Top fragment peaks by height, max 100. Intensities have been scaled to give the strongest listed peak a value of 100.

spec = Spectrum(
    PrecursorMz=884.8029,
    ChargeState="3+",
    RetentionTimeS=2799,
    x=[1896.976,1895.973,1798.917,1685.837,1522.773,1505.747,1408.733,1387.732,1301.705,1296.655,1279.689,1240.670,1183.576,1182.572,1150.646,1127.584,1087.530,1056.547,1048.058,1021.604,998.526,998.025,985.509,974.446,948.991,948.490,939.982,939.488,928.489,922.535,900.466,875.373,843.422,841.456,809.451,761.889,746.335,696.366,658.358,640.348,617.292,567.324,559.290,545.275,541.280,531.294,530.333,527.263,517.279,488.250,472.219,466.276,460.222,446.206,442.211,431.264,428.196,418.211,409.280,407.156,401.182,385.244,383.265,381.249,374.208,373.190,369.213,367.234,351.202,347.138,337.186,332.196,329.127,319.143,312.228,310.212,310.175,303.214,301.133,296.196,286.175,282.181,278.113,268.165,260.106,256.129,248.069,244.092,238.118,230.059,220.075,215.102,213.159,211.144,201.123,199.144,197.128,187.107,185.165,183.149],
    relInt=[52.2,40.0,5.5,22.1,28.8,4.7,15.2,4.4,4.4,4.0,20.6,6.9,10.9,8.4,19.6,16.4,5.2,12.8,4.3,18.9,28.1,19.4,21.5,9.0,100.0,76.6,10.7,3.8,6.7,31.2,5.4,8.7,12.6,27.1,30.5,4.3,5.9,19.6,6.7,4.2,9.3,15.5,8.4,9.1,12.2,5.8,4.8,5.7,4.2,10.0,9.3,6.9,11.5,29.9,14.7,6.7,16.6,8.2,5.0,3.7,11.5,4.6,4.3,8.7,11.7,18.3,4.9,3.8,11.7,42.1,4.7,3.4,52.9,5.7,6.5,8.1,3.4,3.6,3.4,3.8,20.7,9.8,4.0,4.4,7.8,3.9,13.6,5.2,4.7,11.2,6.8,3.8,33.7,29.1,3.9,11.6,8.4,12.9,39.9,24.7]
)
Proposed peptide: IVC[Carbamidomethyl]SVVVPLYNEEEVILETYKR (almost certain, 99%)
PTMs: carbamidomethylation on C3; Calculated monoisotopic mass: 2651.3880 Da; Precursor error: -0.4 ppm; Intensity explained: 68%; Bond coverage: 19 of 21; Protein match: Glycosyl transferase family 2 (Cthe_3094, A3DK10); Location: 5-26; Protein's organism: Acetivibrio thermocellus
Annotated peaks: 303.214 = y2, 466.276 = y3, 567.324 = y4, 696.366 = y5, 809.451 = y6, 922.535 = y7, 1021.604 = y8, 1150.646 = y9, 1279.689 = y10, 640.348 = y10++, 1408.733 = y11, 1522.773 = y12, 761.889 = y12++, 1685.837 = y13, 843.422 = y13++, 1798.917 = y14, 1895.973 = y15, 948.490 = y15++, 998.025 = y16++, 213.159 = b2, 373.190 = b3, 460.222 = b4, 559.290 = b5, 658.358 = b6, 1505.747 = y12-NH3, 939.488 = y15-H2O++, 939.982 = y15-NH3++, 442.211 = b4-H2O, 541.280 = b5-H2O, 185.165 = a2, 531.294 = a5, 268.165 = int SVV-H2O, 286.175 = int SVV, 296.196 = int VVP, 310.212 = int VPL, 329.127 = int VC[Carbamidomethyl]S-H2O, 347.138 = int VC[Carbamidomethyl]S, 374.208 = int PLY, 385.244 = int SVVV, 407.156 = int YNE, 409.280 = int VVPL, 446.206 = int VC[Carbamidomethyl]SV, 488.250 = int PLYN, 617.292 = int PLYNE, 746.335 = int PLYNEE, 948.991 = y15++ 13C, 998.526 = y16++ 13C, 1896.976 = y15 13C
Looks chimeric with: IVVAFIAAGSPPPVFER/2 at m/z 885.50, with 312.228 = b3, 383.265 = b4, 530.333 = b5, 841.456 = y7, 928.489 = y8, 985.509 = y9, 1056.547 = y10, 1127.584 = y11, 1240.670 = y12, 1387.732 = y13

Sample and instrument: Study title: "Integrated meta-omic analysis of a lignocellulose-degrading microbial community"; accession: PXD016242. Experimental condition: organism: SEM1b microbial consortium (Ruminiclostridium thermocellum, Coprothermobacter proteolyticus, Methanothermobacter thermautotrophicus and others); material: cells from culture; medium: spruce cellulose medium; time: 13 h. Protease used: trypsin. Fragmentation by HCD; spectra measured on Q Exactive.